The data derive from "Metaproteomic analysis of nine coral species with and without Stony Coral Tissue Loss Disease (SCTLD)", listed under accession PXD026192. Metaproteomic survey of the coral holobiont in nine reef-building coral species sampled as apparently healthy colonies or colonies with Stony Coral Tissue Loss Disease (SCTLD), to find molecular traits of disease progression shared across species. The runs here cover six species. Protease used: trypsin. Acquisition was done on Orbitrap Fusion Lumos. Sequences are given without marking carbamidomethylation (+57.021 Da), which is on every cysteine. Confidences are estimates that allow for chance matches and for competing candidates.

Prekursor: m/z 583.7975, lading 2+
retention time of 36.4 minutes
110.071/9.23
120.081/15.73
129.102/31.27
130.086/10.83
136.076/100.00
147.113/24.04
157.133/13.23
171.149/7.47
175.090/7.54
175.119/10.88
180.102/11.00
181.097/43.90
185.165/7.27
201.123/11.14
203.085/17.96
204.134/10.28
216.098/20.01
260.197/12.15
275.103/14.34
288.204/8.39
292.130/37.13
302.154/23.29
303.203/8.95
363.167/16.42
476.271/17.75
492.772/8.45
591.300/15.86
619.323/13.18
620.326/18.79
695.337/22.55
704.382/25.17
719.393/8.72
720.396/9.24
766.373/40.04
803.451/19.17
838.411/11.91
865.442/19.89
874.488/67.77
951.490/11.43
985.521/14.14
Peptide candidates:
1) SQIKDWFDK | medium, 80%
2) MAVLSSGTCLK | very low, 5%
Another sequence also explains some of the peaks.
Neutral mass: 1165.580 Da
Marked peaks (best match): y_1-H2O 129.102, y_1 147.113, b_2 216.098, F immonium 120.081, y_6 838.411, y_7 951.490, y_1-NH3 130.086